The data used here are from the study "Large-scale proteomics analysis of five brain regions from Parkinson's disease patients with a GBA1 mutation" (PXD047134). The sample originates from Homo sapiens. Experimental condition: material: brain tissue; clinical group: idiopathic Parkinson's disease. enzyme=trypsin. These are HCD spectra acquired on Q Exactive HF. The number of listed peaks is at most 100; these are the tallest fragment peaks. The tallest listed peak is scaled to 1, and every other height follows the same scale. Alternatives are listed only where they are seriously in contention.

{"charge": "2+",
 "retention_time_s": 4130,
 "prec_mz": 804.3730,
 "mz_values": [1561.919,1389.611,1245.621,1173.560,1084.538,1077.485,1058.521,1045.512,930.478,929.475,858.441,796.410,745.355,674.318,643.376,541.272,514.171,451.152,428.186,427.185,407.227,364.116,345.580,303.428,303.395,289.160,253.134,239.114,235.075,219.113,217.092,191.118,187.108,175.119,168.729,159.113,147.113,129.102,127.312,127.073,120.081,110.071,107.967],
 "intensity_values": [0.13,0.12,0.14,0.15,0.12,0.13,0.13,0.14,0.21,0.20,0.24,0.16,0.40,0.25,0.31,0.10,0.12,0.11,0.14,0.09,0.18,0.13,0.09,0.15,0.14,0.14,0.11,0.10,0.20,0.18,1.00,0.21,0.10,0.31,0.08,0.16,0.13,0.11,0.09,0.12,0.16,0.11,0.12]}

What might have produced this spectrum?
AFSEDEALAQQENR (confidence 99%)

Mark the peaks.
120.08 = imm. F, 175.12 = y1, 191.12 = a2, 219.11 = b2, 289.16 = y2, 674.32 = y5, 745.36 = y6, 858.44 = y7, 929.48 = y8, 930.48 = y8 M+1, 1058.52 = y9, 1389.61 = y12

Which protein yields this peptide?
Rho GTPase-activating protein 39 (ARHGAP39, Q9C0H5), residues 602 to 615.